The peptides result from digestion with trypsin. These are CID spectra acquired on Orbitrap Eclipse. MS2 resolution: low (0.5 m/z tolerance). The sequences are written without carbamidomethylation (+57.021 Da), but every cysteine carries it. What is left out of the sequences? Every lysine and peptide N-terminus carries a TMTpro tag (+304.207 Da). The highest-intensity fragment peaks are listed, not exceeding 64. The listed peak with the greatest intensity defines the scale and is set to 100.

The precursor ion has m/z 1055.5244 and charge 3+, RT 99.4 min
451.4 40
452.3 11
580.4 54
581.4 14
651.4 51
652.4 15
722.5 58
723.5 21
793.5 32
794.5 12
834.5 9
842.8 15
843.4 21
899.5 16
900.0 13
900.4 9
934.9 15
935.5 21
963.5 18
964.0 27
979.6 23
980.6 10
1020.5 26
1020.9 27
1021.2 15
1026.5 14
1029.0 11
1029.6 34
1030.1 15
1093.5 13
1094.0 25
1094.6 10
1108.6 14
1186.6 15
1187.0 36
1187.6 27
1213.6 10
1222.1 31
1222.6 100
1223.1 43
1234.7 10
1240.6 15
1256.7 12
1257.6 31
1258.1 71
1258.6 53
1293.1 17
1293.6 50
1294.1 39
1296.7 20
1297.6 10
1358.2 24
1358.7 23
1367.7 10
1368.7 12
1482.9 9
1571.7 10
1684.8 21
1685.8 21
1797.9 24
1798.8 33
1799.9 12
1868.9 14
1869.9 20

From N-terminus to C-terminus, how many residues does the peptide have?
Peptide length = 24 residues.

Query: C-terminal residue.
Lysine, i.e. K.

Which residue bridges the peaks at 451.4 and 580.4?
The residue matching the gap of 129.0 is glutamate (E), residue mass 129.0.

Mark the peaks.
* 451.4 = y1
* 452.3 = y1 isotope
* 580.4 = y2
* 581.4 = y2 isotope
* 651.4 = y3
* 652.4 = y3 isotope
* 722.5 = y4
* 723.5 = y4 isotope
* 793.5 = y5
* 794.5 = y5 isotope
* 834.5 = b5
* 842.8 = b13 2+
* 899.5 = b14 2+
* 934.9 = b15 2+
* 963.5 = b16 2+ or y15 2+
* 979.6 = y6
* 980.6 = y6 isotope
* 1026.5 = a7
* 1029.0 = b17 2+
* 1094.0 = b18 2+
* 1108.6 = y7
* 1187.0 = b19 2+
* 1222.1 = b20 2+
* 1240.6 = b9
* 1258.1 = b21 2+
* 1293.1 = b22 2+
* 1296.7 = y9
* 1297.6 = y9 isotope
* 1367.7 = y10
* 1571.7 = b12
* 1684.8 = b13
* 1685.8 = b13 isotope
* 1797.9 = b14
* 1868.9 = b15

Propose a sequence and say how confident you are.
VLSDDGYGEDSEIIAGMEWAAAEK
Confidence in the match: 99%

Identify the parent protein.
Peptidase S8/S53 domain-containing protein (KY5_5080, A0A291QEW0), residues 303 to 326.

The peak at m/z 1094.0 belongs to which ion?
m/z 1094.0 is labelled b18 2+, which refers to the first 18 residues (VLSDDGYGEDSEIIAGME), charge 2+.